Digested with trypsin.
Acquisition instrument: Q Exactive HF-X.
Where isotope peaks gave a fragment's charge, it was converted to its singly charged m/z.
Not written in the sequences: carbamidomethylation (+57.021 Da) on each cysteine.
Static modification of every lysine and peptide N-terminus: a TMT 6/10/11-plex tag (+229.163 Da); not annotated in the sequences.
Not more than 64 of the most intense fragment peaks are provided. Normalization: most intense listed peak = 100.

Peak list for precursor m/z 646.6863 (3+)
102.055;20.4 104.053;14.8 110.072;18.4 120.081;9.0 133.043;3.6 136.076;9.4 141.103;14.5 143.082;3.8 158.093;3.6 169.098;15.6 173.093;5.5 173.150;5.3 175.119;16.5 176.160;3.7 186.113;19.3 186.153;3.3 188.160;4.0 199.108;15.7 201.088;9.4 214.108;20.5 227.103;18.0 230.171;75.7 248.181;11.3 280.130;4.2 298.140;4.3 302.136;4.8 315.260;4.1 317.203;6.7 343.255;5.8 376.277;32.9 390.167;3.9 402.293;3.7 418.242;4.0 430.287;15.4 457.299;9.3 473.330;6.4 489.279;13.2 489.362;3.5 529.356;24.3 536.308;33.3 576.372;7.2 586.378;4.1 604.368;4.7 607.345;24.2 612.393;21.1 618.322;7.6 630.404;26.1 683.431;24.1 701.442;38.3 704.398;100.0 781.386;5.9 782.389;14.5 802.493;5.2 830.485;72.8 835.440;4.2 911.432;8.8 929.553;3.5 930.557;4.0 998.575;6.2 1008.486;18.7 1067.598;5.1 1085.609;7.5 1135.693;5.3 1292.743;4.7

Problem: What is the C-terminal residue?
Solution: The residue is lysine (K).

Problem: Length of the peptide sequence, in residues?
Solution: A total of 14 residues.

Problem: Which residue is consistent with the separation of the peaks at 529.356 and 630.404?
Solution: Gap of 101.048 observed, consistent with residue mass 101.048 for threonine (T).

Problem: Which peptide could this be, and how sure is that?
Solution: SIVTAEVSSMPACK
Certainty: 0.99

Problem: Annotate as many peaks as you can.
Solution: 704.398 y4; 230.171 whole tag; 830.485 b6; 701.442 b5; 536.308 y2; 376.277 y1; 630.404 b4; 529.356 b3; 607.345 y3; 683.431 b5-H2O; 612.393 b4-H2O; 102.055 immonium E; 169.098 internal-PA; 430.287 b2; 104.053 immonium M; 141.103 internal-PA-CO; 201.088 internal-AE; 1085.609 b9-H2O; 317.203 b1; 998.575 b8-H2O; 173.093 internal-TA; 802.493 a6; 302.136 internal-TAE; 835.440 y5; 930.557 b7 M+1; 402.293 a2; 133.043 immonium C(cam); 929.553 b7